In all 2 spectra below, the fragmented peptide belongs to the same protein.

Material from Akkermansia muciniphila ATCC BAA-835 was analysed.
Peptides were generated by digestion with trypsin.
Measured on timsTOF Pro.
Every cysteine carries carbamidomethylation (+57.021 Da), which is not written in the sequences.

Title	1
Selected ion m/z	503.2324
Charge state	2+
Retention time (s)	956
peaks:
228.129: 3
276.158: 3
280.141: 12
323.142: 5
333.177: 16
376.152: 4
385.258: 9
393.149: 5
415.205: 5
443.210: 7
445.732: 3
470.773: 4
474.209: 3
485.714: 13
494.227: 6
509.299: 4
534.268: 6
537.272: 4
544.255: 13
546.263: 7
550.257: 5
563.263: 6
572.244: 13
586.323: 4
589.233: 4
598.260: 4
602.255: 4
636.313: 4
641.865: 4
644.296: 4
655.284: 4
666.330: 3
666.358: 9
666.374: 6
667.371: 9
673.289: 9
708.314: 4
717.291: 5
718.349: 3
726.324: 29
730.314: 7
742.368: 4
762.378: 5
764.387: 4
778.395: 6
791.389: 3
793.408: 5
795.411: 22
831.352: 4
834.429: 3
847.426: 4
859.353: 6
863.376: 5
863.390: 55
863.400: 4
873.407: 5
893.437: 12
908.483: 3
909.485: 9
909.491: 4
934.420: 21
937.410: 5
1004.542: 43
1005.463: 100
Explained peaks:
  276.158 y2 +EK
  333.177 y3 +G
  563.263 y5 +ET
  726.324 y6 +Y
  863.390 y7 +H
  934.420 y8 +A
  280.141 b3 +AAH
  443.210 b4 +Y
  572.244 b5 +E
  673.289 b6 +T
  730.314 b7 +G
  859.353 b8 +E
  708.314 y6-H2O
  655.284 b6-H2O
  415.205 a4
  494.227 precursor-H2O^2
  1005.463 precursor
Candidate sequences:
- AAHYETGEK (0.99)

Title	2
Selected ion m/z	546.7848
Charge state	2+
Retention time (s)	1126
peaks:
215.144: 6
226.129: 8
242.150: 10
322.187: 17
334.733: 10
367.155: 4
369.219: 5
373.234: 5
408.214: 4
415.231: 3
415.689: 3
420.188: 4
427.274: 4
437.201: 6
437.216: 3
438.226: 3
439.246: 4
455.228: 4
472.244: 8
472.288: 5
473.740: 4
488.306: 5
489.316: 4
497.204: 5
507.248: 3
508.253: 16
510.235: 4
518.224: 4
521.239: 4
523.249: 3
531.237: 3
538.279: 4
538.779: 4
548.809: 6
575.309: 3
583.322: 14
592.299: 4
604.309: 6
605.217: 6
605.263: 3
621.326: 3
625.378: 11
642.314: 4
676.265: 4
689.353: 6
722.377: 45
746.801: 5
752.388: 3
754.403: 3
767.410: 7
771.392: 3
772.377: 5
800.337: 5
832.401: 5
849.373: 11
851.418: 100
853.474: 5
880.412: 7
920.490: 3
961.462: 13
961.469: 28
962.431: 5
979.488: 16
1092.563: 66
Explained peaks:
  322.187 y2 +FR
  437.216 y3 +D
  508.253 y4 +A
  621.326 y5 +L
  722.377 y6 +T
  851.418 y7 +E
  979.488 y8 +Q
  242.150 b2 +IQ
  472.244 b4 +ET
  771.392 b7 +LAD
  420.188 y3-NH3
  604.309 y5-NH3
  961.469 y8-H2O
  538.279 precursor-NH3^2
  1092.563 precursor
  538.779 precursor-NH3^2 M+1
Candidate sequences:
- IQETLADFR (0.99)

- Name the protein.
  oligopeptidase A (Amuc_2167, B2UPU6).

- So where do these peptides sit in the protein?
  IQETLADFR (131-139), AAHYETGEK (538-546).

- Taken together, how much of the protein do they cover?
  The protein has 700 residues and they cover 18 of them (3%).